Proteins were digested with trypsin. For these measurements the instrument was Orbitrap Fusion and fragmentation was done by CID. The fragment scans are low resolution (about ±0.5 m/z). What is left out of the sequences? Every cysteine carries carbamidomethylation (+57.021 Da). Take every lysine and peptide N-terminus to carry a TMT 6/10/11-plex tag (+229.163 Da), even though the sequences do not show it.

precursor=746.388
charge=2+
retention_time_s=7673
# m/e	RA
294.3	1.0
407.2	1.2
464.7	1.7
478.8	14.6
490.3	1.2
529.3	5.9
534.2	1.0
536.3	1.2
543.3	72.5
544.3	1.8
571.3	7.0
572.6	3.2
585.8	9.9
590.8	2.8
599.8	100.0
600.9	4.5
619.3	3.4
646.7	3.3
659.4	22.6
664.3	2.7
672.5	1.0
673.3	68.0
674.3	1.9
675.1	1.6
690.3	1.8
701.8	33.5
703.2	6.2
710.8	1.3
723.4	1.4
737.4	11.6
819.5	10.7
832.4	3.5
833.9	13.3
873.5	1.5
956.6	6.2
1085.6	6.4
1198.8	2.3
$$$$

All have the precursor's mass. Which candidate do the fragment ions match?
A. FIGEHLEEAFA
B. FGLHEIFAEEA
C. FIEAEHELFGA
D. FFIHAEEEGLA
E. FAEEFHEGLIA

Chosen: C (FIEAEHELFGA).

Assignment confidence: almost certain, 99%
Ion assignments:
y4: 407.2
b6 2+: 478.8
b7 2+: 543.3
b8 2+: 599.8
b3: 619.3
b9-H2O 2+: 664.3
y6: 673.3
y6 M+1: 674.3
b10 2+: 701.8
precursor-H2O 2+: 737.4
b5: 819.5
b6: 956.6
b7: 1085.6
b8: 1198.8